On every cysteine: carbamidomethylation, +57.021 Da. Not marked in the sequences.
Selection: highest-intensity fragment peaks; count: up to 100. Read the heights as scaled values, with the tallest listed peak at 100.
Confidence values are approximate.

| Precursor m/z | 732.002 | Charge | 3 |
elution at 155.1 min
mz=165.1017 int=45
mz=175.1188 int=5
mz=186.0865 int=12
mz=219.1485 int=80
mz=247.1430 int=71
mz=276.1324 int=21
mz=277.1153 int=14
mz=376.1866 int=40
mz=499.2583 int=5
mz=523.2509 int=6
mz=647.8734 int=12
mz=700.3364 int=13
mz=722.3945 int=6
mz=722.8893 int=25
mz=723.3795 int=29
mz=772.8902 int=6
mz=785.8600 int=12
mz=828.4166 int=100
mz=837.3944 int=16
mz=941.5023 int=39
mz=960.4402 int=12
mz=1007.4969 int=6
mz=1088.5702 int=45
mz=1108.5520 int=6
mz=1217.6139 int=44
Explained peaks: 175.1188: y1; 700.3364: y5; 837.3944: y6; 1007.4969: y8; 1108.5520: y9; 785.8600: y13++; 276.1324: b2
Peptide: FQGQYFDAETGLHYNTFR (0.90)
Share of listed intensity explained: 12% | Backbone bonds with an ion: 7 of 17 | Organism: Pseudomonas putida | Observed mass: 2192.984 Da | Order taken from the database: F1-Q2, G3-Y5, F6-E9, G11-L12, Y14-F17

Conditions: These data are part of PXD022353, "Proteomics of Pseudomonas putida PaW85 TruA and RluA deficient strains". Source species: Pseudomonas putida KT2440. Conditions of this sample: strain: PaW85 (KT2440 isogenic); material: whole cells; genotype: rluA deletion; medium: M9 glucose + casamino acids; time: mid-log phase. enzyme=trypsin. The measurements were made on LTQ Orbitrap XL.